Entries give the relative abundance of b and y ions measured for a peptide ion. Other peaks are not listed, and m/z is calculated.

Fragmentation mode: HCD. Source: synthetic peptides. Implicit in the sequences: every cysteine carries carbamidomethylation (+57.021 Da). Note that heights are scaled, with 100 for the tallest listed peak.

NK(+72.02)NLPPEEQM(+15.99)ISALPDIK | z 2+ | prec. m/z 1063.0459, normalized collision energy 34
147.113, 14 y(1)
260.197, 21 y(2)
315.166, 100 b(2)
429.209, 84 b(3)
472.277, 40 y(4)
542.293, 35 b(4)
585.361, 7 y(5)
743.430, 9 y(7)
792.403, 21 y(14)++
1486.746, 13 y(13)
1583.799, 42 y(14)

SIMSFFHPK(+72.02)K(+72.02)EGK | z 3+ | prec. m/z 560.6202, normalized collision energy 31
147.113, 41 y(1)
201.123, 81 b(2)
204.134, 35 y(2)
267.150, 6 y(4)++
332.164, 3 b(3)
333.177, 39 y(3)
415.735, 5 y(6)++
484.264, 17 y(7)++
533.293, 15 y(4)
557.798, 10 y(8)++
566.264, 1 b(5)
574.284, 7 b(9)++
631.332, 23 y(9)++
674.848, 48 y(10)++
733.409, 5 y(5)
740.369, 83 y(11)++
796.911, 2 y(12)++
830.462, 100 y(6)
947.444, 4 b(8)
967.521, 22 y(7)
1114.589, 7 y(8)
1147.560, 12 b(9)
1261.658, 2 y(9)
1348.690, 2 y(10)

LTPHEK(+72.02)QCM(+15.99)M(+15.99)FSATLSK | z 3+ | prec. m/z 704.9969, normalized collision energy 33
147.113, 46 y(1)
215.139, 58 b(2)
234.145, 89 y(2)
347.229, 40 y(3)
448.277, 38 y(4)
449.251, 7 b(4)
453.738, 7 b(7)++
519.314, 38 y(5)
524.246, 15 y(9)++
578.293, 6 b(5)
606.346, 100 y(6)
753.414, 93 y(7)
778.409, 29 b(6)
900.450, 50 y(8)
906.468, 26 b(7)
1047.485, 17 y(9)

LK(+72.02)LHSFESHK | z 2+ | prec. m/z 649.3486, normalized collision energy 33
147.113, 24 y(1)
284.172, 17 y(2)
314.207, 100 b(2)
371.204, 22 y(3)
427.292, 25 b(3)
436.206, 16 y(7)++
492.749, 16 y(8)++
564.350, 16 b(4)
576.296, 12 b(9)++
592.807, 30 y(9)++
647.315, 26 y(5)
651.382, 8 b(5)
734.347, 70 y(6)
871.406, 60 y(7)
927.493, 21 b(7)
984.490, 66 y(8)
1014.525, 17 b(8)

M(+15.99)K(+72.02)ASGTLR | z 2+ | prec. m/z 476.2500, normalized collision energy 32
175.119, 15 y(1)
288.203, 6 y(2)
302.674, 1 y(6)++
332.652, 1 b(6)++
348.159, 26 b(2)
389.251, 3 y(3)
402.732, 4 y(7)++
419.196, 10 b(3)
446.272, 18 y(4)
506.228, 1 b(4)
533.304, 71 y(5)
563.249, 1 b(5)
604.341, 100 y(6)
664.297, 1 b(6)
777.381, 1 b(7)
804.457, 13 y(7)

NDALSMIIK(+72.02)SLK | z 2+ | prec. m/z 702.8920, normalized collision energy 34
147.113, 23 y(1)
230.077, 100 b(2)
260.197, 13 y(2)
301.114, 98 b(3)
347.229, 27 y(3)
414.198, 6 b(4)
547.345, 28 y(4)
660.429, 34 y(5)
773.513, 24 y(6)
904.554, 26 y(7)
991.586, 84 y(8)
1104.670, 34 y(9)
1175.707, 13 y(10)

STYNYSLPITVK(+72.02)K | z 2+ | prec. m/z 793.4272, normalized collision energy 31
147.113, 9 y(1)
189.087, 19 b(2)
347.229, 46 y(2)
352.150, 3 b(3)
379.245, 1 y(6)++
435.787, 1 y(7)++
446.297, 18 y(3)
466.193, 9 b(4)
547.345, 26 y(4)
629.257, 7 b(5)
660.429, 2 y(5)
716.289, 1 b(6)
757.482, 100 y(6)
829.373, 1 b(7)
870.566, 20 y(7)
957.598, 38 y(8)
1120.661, 16 y(9)
1234.704, 13 y(10)
1239.626, 1 b(11)
1397.767, 3 y(11)

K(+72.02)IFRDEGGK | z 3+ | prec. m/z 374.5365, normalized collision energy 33
147.113, 100 y(1)
204.134, 33 y(2)
261.156, 44 y(3)
314.207, 7 b(2)
331.167, 13 y(6)++
366.706, 6 b(5)++
390.198, 24 y(4)
404.701, 94 y(7)++
461.243, 58 y(8)++
505.225, 16 y(5)
661.326, 28 y(6)
732.404, 7 b(5)
808.395, 40 y(7)